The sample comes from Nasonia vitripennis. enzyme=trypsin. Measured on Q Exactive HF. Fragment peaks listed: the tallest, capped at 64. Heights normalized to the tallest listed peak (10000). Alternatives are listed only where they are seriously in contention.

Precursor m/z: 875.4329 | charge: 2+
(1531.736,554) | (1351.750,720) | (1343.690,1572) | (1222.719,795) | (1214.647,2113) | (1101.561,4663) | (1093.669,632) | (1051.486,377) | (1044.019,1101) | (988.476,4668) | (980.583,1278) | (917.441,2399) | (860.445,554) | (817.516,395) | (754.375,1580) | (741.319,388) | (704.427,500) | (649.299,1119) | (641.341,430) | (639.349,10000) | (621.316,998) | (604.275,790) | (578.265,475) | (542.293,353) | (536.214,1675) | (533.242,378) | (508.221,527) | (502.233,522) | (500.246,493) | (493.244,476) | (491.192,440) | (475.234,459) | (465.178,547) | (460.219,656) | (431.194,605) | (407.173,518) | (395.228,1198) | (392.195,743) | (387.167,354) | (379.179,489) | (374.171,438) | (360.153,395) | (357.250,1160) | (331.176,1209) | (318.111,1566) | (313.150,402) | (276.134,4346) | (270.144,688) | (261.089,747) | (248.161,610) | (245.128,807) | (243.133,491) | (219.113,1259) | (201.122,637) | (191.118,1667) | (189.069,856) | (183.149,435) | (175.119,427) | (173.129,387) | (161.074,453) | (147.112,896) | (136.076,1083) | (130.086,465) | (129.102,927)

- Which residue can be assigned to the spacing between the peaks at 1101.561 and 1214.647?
  gap=113.086; residue=leucine or isoleucine (L/I); residue mass=113.084

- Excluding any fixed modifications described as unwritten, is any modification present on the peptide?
  Nope.

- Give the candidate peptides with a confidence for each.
  AFGMEIIAYDPFFTK (99%)

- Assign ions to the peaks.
  y5 (639.349) | y8 (988.476) | y9 (1101.561) | b3 (276.134) | y7 (917.441) | y10 (1214.647) | b5 (536.214) | a2 (191.118) | y6 (754.375) | y11 (1343.690) | internal GME (318.111) | b2 (219.113) | y3 (395.228) | b6 (649.299) | imm. Y (136.076) | y1-H2O (129.102) | y1 (147.112) | internal GM (189.069) | internal PF (245.128) | internal ME (261.089) | internal PFF (392.195) | y2 (248.161) | internal GMEI (431.194) | y13 (1531.736) | internal FGME (465.178) | a5 (508.221) | b4 (407.173) | internal EI (243.133) | a4 (379.179) | internal PFFT (493.244) | y1-NH3 (130.086) | internal GM-CO (161.074) | internal MEI (374.171) | internal DPF (360.153) | y4 (542.293)